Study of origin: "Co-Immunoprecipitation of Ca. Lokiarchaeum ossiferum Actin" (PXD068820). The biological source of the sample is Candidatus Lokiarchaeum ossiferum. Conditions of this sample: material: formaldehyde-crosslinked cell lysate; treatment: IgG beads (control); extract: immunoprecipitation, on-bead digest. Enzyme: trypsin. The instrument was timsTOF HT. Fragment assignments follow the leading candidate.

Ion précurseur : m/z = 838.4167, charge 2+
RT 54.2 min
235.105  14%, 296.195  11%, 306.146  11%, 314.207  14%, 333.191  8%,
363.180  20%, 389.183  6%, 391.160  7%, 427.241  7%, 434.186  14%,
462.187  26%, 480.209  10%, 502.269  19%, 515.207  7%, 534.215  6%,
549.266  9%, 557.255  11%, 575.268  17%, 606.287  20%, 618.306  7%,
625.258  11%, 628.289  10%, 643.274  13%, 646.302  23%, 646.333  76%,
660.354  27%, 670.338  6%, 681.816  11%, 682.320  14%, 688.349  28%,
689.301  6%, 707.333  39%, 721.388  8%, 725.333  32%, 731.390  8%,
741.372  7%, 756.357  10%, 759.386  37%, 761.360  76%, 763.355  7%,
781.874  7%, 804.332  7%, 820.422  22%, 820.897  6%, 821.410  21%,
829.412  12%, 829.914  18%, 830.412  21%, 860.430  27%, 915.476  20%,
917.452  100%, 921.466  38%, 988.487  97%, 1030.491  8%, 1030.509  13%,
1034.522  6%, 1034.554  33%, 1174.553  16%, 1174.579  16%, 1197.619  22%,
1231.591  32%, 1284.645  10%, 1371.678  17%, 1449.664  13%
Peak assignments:
y3	363.180
y6	646.333
y7	761.360
y8	860.430
y9	917.452
y10	988.487
y11	1174.579
y12	1231.591
y13^2	681.816
y14	1449.664
y14^2	725.333
y15^2	781.874
b3	314.207
b5	502.269
b6	688.349
b7	759.386
b9	915.476
b10	1030.509
b3-H2O	296.195
b4-H2O	427.241
b6-H2O	670.338
b7-H2O	741.372
a6	660.354
a7	731.390
parent-H2O^2	829.412
parent-NH3^2	829.914
int ISMG	389.183
y13^2 iso1	682.320
parent-NH3^2 iso1	830.412
Putative peptide: IISMGWAGVDPSVMGR (prob. 99%)
Chemical formula: C73H118N20O21S2
Calculated monoisotopic mass: 1674.8222 Da
Error: -2.0 ppm
Explained intensity: 61%
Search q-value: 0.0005
From protein: 3-ketoacyl-CoA thiolase (NEF87_001314, A0ABY6HRC0)
Precursor neutral mass: 1674.819 Da